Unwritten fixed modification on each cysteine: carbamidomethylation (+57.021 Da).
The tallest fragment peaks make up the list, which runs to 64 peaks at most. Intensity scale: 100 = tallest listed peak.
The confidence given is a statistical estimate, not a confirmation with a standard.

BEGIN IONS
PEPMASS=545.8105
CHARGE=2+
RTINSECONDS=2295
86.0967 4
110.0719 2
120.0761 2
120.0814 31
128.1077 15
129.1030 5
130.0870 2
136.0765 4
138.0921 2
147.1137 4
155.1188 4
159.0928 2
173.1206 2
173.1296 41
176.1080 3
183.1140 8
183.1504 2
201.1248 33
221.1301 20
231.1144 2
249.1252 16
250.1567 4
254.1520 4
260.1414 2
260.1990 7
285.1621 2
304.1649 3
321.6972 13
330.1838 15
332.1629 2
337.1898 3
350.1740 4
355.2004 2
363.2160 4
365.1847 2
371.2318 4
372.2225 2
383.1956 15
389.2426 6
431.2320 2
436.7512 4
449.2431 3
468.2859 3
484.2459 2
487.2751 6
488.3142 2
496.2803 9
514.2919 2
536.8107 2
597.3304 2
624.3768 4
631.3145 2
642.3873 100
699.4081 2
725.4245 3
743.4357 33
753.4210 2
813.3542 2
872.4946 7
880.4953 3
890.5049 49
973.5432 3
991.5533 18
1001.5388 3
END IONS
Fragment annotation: 147.1137 (y1 +K) | 260.1990 (y2 +L) | 389.2426 (y3 +E) | 488.3142 (y4 +V) | 642.3873 (y6 +PG) | 321.6972 (y6^2) | 743.4357 (y7 +T) | 372.2225 (y7^2) | 890.5049 (y8 +F) | 991.5533 (y9 +T) | 496.2803 (y9^2) | 201.1248 (b2 +VT) | 449.2431 (b4 +FT) | 129.1030 (y1-H2O) | 130.0870 (y1-NH3) | 371.2318 (y3-H2O) | 624.3768 (y6-H2O) | 725.4245 (y7-H2O) | 363.2160 (y7-H2O^2) | 872.4946 (y8-H2O) | 436.7512 (y8-H2O^2) | 973.5432 (y9-H2O) | 487.2751 (y9-H2O^2) | 183.1140 (b2-H2O) | 330.1838 (b3-H2O) | 431.2320 (b4-H2O) | 173.1296 (a2) | 536.8107 (p-H2O^2) | 221.1301 (internal TF-CO) | 231.1144 (internal TF-H2O) | 249.1252 (internal TF) | 254.1520 (internal PGV) | 332.1629 (internal TFT-H2O) | 350.1740 (internal TFT) | 355.2004 (internal TPGV) | 383.1956 (internal PGVE) | 86.0967 (Imm-L/I) | 120.0814 (Imm-F)
Likeliest peptide: VTFTPGVELK - very high, 99%
Elemental formula: C51H83N11O15
Error: -0.5 ppm
Cleavages seen: 8 of 9
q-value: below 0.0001
Observed mass: 1089.606 Da
Residues whose order the peaks leave open: P5-G6

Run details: The biological material was derived from Prevotella intermedia ATCC 25611 = DSM 20706. Sample conditions: strain: ATCC 25611. The proteins were cleaved with trypsin. Instrument used: Orbitrap Fusion Lumos.